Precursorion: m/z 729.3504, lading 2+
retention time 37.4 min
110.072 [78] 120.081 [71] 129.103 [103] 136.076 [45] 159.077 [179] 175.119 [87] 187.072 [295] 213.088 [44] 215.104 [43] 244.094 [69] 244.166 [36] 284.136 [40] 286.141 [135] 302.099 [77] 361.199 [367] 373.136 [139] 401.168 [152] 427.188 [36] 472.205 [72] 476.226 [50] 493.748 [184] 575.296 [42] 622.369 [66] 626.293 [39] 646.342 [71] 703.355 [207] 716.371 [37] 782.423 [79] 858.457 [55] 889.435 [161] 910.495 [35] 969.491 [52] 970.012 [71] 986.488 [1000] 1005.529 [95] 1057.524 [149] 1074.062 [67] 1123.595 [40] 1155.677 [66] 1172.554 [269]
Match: DAVDAPWGAVDWR - 99%
Modified residues: none
Error: +8.7 ppm
Backbone bonds with an ion: 10 of 12
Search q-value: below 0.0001
Protein: 3-phosphoshikimate 1-carboxyvinyltransferase (aroA, Q72EV5)
Species: Nitratidesulfovibrio vulgaris
Observed mass: 1456.686 Da
Peak identities: y1 at 175.119 | y2 at 361.199 | y3 at 476.226 | y4 at 575.296 | y6 at 703.355 | y7 at 889.435 | y8 at 986.488 | y8(2+) at 493.748 | y9 at 1057.524 | y10 at 1172.554 | b2 at 187.072 | b3 at 286.141 | b4 at 401.168 | b5 at 472.205 | a2 at 159.077 | internal VD at 215.104 | internal PWGAVD at 626.293

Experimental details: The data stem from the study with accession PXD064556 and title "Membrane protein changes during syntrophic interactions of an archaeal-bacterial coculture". Species listed for the study: Nitratidesulfovibrio vulgaris str. Hildenborough and Methanococcus maripaludis S2. Digestion: trypsin. How were the spectra acquired? On Orbitrap Exploris 480, using HCD.